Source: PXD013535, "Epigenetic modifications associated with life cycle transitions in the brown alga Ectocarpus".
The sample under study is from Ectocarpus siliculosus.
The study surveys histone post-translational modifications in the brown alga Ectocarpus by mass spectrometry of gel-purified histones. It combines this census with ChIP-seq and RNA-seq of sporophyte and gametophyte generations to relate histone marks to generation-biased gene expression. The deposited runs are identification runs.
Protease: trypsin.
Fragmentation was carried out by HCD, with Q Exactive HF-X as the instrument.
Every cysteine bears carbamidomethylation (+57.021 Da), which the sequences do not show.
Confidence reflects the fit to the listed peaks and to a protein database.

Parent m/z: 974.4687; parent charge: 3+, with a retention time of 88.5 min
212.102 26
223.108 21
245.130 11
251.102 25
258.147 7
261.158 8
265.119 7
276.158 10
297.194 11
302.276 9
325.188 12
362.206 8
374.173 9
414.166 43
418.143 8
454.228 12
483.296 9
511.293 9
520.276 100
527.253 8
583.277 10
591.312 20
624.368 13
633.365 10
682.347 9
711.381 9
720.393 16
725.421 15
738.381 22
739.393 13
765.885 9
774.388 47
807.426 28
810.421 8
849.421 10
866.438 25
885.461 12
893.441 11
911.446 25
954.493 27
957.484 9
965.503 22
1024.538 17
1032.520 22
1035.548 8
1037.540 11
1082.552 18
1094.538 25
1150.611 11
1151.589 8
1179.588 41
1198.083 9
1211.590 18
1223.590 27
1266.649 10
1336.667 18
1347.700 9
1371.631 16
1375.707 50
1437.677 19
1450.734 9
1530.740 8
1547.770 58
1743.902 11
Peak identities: 276.16 = y(2) +EK | 520.28 = y(4) +PF | 633.37 = y(5) +L | 720.39 = y(6) +S | 807.43 = y(7) +S | 954.49 = y(8) +F | 1082.55 = y(9) +Q | 1211.59 = y(10) +E | 1371.63 = y(11) +C | 1198.08 = y(21) 2+ | 251.10 = b(2) +SY | 414.17 = b(3) +Y | 527.25 = b(4) +L | 1037.54 = b(9) | 1150.61 = b(10) +I | 1437.68 = b(13) +DGD | 258.15 = y(2)-H2O | 223.11 = a(2) | 297.19 = internal-PAK | 374.17 = internal-PFE | 624.37 = internal-PAKDVI
Putative peptide: SYYLPAKDVIDGDLCEQFSSLPFEK
Confidence: 0.99
Other candidates: none
PTMs: only the fixed ones; Chemical formula: C133H197N29O43S; Calculated monoisotopic mass: 2920.3841 Da; Precursor mass error: +0.1 ppm; Matched intensity: 38%; Backbone bonds with an ion: 15 of 24; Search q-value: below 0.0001; Protein: Spliceosomal protein sap, putative (Esi_0058_0037, D7G4R9); Location: 1205-1229; Observed mass: 2920.384 Da; Order taken from the database: S1-Y2, P5-V9, D11-D13, P22-F23, E24-K25
Further peaks fit a co-eluting peptide: TGKPVEICFFPVPNLEEVQFGTATNK/3 at m/z 974.83, with 261.16 = y(2) | 362.21 = y(3) | 483.30 = b(5) | 591.31 = y(6) | 725.42 = b(7) | 738.38 = y(7) | 866.44 = y(8) | 965.50 = y(9) | 1032.52 = b(9) | 1179.59 = b(10) | 1223.59 = y(11) | 1336.67 = y(12) | 1375.71 = b(12) | 1547.77 = y(14) | 1743.90 = y(16)